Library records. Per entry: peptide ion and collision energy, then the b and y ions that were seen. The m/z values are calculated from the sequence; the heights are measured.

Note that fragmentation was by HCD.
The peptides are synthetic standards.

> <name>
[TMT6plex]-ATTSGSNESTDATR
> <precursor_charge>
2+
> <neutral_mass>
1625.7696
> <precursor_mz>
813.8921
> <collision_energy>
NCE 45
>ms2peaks
175.119 (64) <y1>
276.167 (6) <y2>
301.207 (41) <b1>
347.204 (100) <y3>
402.255 (22) <b2>
462.231 (6) <y4>
503.303 (17) <b3>
563.278 (6) <y5>
590.335 (13) <b4>
647.356 (15) <b5>
650.310 (12) <y6>
734.388 (11) <b6>
848.431 (18) <b7>
977.474 (5) <b8>
1124.481 (6) <y11>
//

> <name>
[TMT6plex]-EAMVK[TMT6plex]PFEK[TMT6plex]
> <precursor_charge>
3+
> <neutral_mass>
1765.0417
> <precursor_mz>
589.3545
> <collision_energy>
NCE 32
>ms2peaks
359.213 (24) <b1>
375.223 (4) <y4^2>
376.276 (23) <y1>
430.250 (14) <b2>
505.318 (11) <y2>
509.312 (100) <b5^2>
553.852 (25) <y5^2>
557.838 (7) <b6^2>
561.290 (20) <b3>
603.387 (13) <y6^2>
631.373 (9) <b7^2>
652.387 (7) <y3>
660.359 (16) <b4>
668.907 (14) <y7^2>
695.894 (18) <b8^2>
704.425 (32) <y8^2>
749.440 (72) <y4>
1017.617 (4) <b5>
1106.697 (2) <y5>
//

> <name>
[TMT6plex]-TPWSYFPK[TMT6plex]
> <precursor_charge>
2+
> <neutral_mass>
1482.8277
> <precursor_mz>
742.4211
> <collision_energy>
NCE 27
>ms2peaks
331.218 (100) <b1>
376.276 (5) <y1>
473.328 (66) <y2>
577.316 (28) <y7^2>
614.350 (8) <b3>
620.397 (20) <y3>
701.382 (10) <b4>
783.460 (10) <y4>
864.445 (14) <b5>
870.492 (12) <y5>
1011.514 (21) <b6>
1153.624 (68) <y7>
//

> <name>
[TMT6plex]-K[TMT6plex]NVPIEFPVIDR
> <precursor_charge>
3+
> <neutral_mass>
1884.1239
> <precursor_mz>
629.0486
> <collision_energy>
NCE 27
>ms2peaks
175.119 (28) <y1>
294.218 (3) <b1^2>
300.179 (2) <y5^2>
351.239 (12) <b2^2>
400.773 (100) <b3^2>
449.300 (3) <b4^2>
505.842 (11) <b5^2>
543.303 (7) <y9^2>
570.363 (24) <b6^2>
599.351 (12) <y5>
643.897 (26) <b7^2>
692.424 (2) <b8^2>
701.471 (2) <b2>
741.958 (10) <b9^2>
746.420 (10) <y6>
798.500 (2) <b10^2>
800.539 (6) <b3>
856.013 (17) <b11^2>
875.462 (7) <y7>
988.546 (3) <y8>
1085.599 (32) <y9>
1139.719 (2) <b6>
1286.787 (1) <b7>
//

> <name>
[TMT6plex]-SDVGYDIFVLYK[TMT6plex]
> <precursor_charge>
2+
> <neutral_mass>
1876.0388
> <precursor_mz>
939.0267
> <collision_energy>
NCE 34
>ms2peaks
317.202 (15) <b1>
376.276 (69) <y1>
432.229 (100) <b2>
531.298 (35) <b3>
539.339 (68) <y2>
588.319 (23) <b4>
652.423 (59) <y3>
751.382 (12) <b5>
751.492 (24) <y4>
866.409 (99) <b6>
898.560 (32) <y5>
979.493 (37) <b7>
1011.644 (37) <y6>
1126.562 (34) <b8>
1225.630 (35) <b9>
1289.734 (5) <y8>
1338.714 (22) <b10>
1346.756 (17) <y9>
1445.824 (15) <y10>
1501.778 (7) <b11>
1560.851 (3) <y11>
//

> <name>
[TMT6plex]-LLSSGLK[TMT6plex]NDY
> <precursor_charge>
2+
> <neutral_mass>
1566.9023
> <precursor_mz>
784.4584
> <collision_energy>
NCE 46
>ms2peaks
343.254 (100) <b1>
456.338 (43) <b2>
543.370 (29) <b3>
630.402 (19) <b4>
687.424 (39) <b5>
768.409 (12) <y4>
800.508 (12) <b6>
881.493 (4) <y5>
938.514 (4) <y6>
1025.547 (4) <y7>
1112.578 (5) <y8>
1225.663 (3) <y9>
//

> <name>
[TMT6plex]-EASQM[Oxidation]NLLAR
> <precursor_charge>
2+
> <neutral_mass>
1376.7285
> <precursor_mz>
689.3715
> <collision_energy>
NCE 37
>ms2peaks
175.119 (100) <y1>
246.156 (11) <y2>
359.213 (68) <b1>
430.250 (33) <b2>
472.324 (6) <y4>
517.282 (29) <b3>
586.367 (21) <y5>
645.341 (59) <b4>
792.376 (8) <b5>
906.419 (17) <b6>
1019.503 (11) <b7>
//

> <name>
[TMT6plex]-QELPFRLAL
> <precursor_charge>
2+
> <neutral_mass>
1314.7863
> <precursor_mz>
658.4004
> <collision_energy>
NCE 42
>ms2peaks
132.102 (8) <y1>
203.139 (11) <y2>
358.229 (39) <b1>
472.324 (5) <y4>
487.271 (99) <b2>
500.793 (28) <b6^2>
557.335 (4) <b7^2>
592.853 (4) <b8^2>
600.355 (100) <b3>
619.393 (2) <y5>
697.408 (4) <b4>
716.445 (25) <y6>
829.529 (17) <y7>
844.477 (11) <b5>
958.572 (9) <y8>
//

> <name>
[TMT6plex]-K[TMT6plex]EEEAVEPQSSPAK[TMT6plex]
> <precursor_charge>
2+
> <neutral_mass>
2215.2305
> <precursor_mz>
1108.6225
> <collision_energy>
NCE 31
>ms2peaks
376.276 (27) <y1>
544.366 (69) <y3>
587.428 (18) <b1>
631.398 (17) <y4>
716.471 (9) <b2>
718.430 (16) <y5>
845.513 (11) <b3>
846.488 (6) <y6>
943.541 (100) <y7>
974.556 (22) <b4>
1045.593 (26) <b5>
1072.584 (26) <y8>
1144.661 (33) <b6>
1171.652 (11) <y9>
1242.689 (11) <y10>
1273.704 (92) <b7>
1498.815 (8) <b9>
1672.879 (9) <b11>
//

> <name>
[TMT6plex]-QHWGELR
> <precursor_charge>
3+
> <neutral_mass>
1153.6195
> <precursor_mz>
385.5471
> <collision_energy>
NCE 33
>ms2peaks
175.119 (25) <y1>
248.147 (12) <b2^2>
288.203 (56) <y2>
330.677 (1) <y5^2>
341.187 (8) <b3^2>
358.229 (98) <b1>
369.698 (8) <b4^2>
399.206 (3) <y6^2>
417.246 (9) <y3>
434.219 (6) <b5^2>
474.267 (100) <y4>
495.288 (75) <b2>
660.346 (35) <y5>
797.405 (1) <y6>
//

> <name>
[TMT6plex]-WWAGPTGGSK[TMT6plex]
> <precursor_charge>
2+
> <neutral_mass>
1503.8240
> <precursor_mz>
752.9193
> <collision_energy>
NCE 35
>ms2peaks
376.276 (18) <y1>
416.250 (99) <b1>
416.740 (3) <y7^2>
463.308 (11) <y2>
520.329 (15) <y3>
545.298 (2) <y9^2>
577.351 (27) <y4>
602.329 (59) <b2>
673.366 (52) <b3>
678.398 (9) <y5>
730.387 (33) <b4>
775.451 (50) <y6>
832.473 (100) <y7>
903.510 (75) <y8>
928.488 (6) <b6>
985.509 (4) <b7>
1042.531 (4) <b8>
1089.589 (60) <y9>
1129.563 (5) <b9>
//

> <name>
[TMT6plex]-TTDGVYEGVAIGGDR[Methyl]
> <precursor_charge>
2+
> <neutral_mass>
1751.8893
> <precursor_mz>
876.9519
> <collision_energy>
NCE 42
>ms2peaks
189.135 (100) <y1>
304.162 (3) <y2>
331.218 (28) <b1>
361.183 (5) <y3>
418.204 (12) <y4>
432.266 (9) <b2>
531.289 (6) <y5>
547.292 (62) <b3>
602.326 (7) <y6>
604.314 (32) <b4>
701.394 (2) <y7>
703.382 (36) <b5>
758.416 (19) <y8>
866.446 (12) <b6>
887.458 (4) <y9>
995.488 (9) <b7>
1050.521 (6) <y10>
1052.510 (19) <b8>
1149.590 (2) <y11>
1151.578 (7) <b9>
1206.611 (19) <y12>
1222.615 (4) <b10>
1321.638 (2) <y13>
1422.686 (2) <y14>
//

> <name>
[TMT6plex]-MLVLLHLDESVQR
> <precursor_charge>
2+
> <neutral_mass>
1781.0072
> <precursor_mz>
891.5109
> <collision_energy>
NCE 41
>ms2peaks
175.119 (44) <y1>
303.178 (7) <y2>
361.211 (100) <b1>
402.246 (5) <y3>
468.799 (18) <b6^2>
474.295 (96) <b2>
489.278 (34) <y4>
525.341 (3) <b7^2>
573.363 (95) <b3>
582.854 (16) <b8^2>
618.321 (77) <y5>
647.376 (7) <b9^2>
686.447 (76) <b4>
690.892 (4) <b10^2>
733.348 (15) <y6>
799.531 (47) <b5>
846.432 (17) <y7>
936.590 (7) <b6>
983.490 (21) <y8>
1096.575 (13) <y9>
1209.659 (13) <y10>
1308.727 (10) <y11>
1421.811 (7) <y12>
//

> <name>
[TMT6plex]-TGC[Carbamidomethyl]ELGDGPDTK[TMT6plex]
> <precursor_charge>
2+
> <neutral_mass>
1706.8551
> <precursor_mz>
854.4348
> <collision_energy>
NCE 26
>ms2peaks
331.218 (9) <b1>
376.276 (9) <y1>
388.239 (3) <b2>
477.323 (69) <y2>
548.270 (4) <b3>
592.350 (1) <y3>
677.313 (13) <b4>
689.403 (4) <y4>
746.425 (100) <y5>
790.397 (12) <b5>
847.418 (4) <b6>
861.452 (3) <y6>
918.473 (11) <y7>
962.445 (78) <b7>
1019.467 (3) <b8>
1031.557 (5) <y8>
1160.600 (2) <y9>
1231.546 (24) <b10>
1332.594 (2) <b11>
1377.652 (3) <y11>
//